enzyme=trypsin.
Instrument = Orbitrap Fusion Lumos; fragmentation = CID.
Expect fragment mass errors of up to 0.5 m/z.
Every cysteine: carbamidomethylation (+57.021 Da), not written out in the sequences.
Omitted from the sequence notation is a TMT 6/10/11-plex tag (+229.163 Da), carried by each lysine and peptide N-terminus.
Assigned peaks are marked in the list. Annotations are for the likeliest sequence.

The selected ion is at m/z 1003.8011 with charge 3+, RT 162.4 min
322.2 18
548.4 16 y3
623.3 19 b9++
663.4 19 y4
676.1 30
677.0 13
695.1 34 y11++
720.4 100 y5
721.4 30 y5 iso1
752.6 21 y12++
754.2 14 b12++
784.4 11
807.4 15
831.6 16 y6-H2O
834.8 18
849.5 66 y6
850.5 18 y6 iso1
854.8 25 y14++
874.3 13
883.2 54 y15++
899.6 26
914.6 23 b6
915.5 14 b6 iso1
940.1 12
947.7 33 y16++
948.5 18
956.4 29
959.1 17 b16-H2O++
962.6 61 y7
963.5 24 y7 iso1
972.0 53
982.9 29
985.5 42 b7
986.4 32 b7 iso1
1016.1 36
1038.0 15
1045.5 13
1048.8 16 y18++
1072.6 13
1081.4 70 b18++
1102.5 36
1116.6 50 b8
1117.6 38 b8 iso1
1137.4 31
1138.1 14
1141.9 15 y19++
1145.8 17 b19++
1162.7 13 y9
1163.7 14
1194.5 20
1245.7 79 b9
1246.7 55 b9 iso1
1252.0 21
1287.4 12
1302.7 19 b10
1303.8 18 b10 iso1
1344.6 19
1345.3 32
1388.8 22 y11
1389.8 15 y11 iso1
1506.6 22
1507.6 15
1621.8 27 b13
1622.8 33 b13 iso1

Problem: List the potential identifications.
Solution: APSENWAMEGGM(ox)DPESLLEGDDGK
Match probability: 98%

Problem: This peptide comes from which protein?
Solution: DNA (cytosine-5)-methyltransferase 1 (DNMT1, P26358), residues 838 to 861.

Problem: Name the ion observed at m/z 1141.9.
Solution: The peak at m/z 1141.9 is the ion y19++, which here means the last 19 residues (WAMEGGMDPESLLEGDDGK), charge 2+.

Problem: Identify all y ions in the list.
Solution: y3, y4, y5, y6, y7, y9, y11, y12, y14, y15, y16, y18 and y19.